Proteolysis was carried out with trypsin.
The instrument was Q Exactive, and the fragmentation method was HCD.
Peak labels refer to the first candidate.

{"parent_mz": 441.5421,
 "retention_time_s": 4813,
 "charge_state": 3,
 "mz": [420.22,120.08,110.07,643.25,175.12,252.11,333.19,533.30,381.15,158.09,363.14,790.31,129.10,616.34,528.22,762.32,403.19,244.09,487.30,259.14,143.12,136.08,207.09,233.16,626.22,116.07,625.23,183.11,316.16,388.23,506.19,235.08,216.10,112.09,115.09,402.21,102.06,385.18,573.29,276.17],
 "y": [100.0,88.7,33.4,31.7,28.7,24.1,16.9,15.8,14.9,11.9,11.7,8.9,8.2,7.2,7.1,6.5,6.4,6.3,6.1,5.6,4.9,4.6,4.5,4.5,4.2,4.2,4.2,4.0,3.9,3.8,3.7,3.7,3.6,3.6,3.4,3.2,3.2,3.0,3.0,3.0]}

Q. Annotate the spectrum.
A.
175.12 y1 +R
276.17 y2 +T
333.19 y3 +G
420.22 y4 +S
533.30 y5 +I
252.11 b2 +HN
381.15 b3 +E
528.22 b4 +F
643.25 b5 +D
790.31 b6 +F
158.09 y1-NH3
259.14 y2-NH3
316.16 y3-NH3
402.21 y4-H2O
403.19 y4-NH3
235.08 b2-NH3
363.14 b3-H2O
625.23 b5-H2O
626.22 b5-NH3
762.32 a6
216.10 int. NE-CO
244.09 int. NE
506.19 int. NEFD
102.06 imm(E)
110.07 imm(H)
112.09 imm(R-NH3)
120.08 imm(F)

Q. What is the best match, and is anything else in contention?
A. HNEFDFISGTR (99%)

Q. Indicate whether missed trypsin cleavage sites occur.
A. Count: 0.